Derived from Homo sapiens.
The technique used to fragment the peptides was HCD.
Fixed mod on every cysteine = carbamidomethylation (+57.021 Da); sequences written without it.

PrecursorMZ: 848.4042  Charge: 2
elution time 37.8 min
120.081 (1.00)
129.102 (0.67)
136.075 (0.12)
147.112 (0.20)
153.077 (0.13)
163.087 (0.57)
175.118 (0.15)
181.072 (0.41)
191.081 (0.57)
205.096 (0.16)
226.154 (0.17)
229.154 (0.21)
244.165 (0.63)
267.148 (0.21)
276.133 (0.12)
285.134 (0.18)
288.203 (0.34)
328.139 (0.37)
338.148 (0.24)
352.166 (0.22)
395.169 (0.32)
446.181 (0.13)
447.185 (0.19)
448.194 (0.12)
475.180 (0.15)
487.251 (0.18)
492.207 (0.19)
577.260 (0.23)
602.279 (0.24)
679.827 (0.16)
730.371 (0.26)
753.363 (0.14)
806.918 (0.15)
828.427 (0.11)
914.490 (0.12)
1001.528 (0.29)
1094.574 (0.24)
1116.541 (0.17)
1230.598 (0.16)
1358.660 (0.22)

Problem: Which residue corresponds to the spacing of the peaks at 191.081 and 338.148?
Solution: The gap is 147.067, which matches phenylalanine (F), residue mass 147.068.

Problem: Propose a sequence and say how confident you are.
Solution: (+43.01)-FFGANDSALKDENPK, 0.99

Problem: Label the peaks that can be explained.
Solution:
immonium F: 120.081
y1-H2O: 129.102
y1: 147.112
a1: 163.087
b1: 191.081
FG internal: 205.096
y2-H2O: 226.154
y2: 244.165
FGA internal: 276.133
b2: 338.148
b3: 395.169
b4-H2O: 448.194
y4: 487.251
y5: 602.279
y13^2+: 679.827
y6: 730.371
y14^2+: 753.363
y8: 914.490
y9: 1001.528
y10: 1116.541
y11: 1230.598
y13: 1358.660

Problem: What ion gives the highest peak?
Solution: The peak at m/z 120.081 belongs to immonium F, i.e. the immonium ion of phenylalanine.

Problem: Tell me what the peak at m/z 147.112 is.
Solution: It is y1 at m/z 147.112: the last residue (K), charge 1+.